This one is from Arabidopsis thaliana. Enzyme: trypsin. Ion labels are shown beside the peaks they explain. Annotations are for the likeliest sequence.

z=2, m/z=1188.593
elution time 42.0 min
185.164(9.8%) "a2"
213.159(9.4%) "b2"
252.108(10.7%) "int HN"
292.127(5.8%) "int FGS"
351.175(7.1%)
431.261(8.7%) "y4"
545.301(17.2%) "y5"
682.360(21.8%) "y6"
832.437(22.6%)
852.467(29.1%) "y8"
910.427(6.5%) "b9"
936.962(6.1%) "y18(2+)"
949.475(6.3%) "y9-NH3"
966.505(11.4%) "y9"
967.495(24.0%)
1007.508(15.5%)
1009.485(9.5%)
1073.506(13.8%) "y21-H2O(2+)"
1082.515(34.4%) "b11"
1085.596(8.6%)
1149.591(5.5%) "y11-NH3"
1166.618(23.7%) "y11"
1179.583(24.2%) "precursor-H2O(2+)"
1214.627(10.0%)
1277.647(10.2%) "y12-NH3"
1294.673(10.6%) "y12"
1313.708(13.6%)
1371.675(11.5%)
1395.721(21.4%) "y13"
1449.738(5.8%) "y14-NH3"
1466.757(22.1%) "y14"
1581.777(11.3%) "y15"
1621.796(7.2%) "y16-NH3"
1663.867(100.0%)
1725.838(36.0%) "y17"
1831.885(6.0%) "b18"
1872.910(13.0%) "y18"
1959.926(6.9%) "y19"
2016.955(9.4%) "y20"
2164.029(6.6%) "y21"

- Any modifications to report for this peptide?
  No reportable modification.

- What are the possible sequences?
  LVFGSFSGDATQSLNGLHNGNLK [90%]

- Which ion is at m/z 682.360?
  The peak at m/z 682.360 belongs to y6, i.e. the last 6 residues (HNGNLK), charge 1+.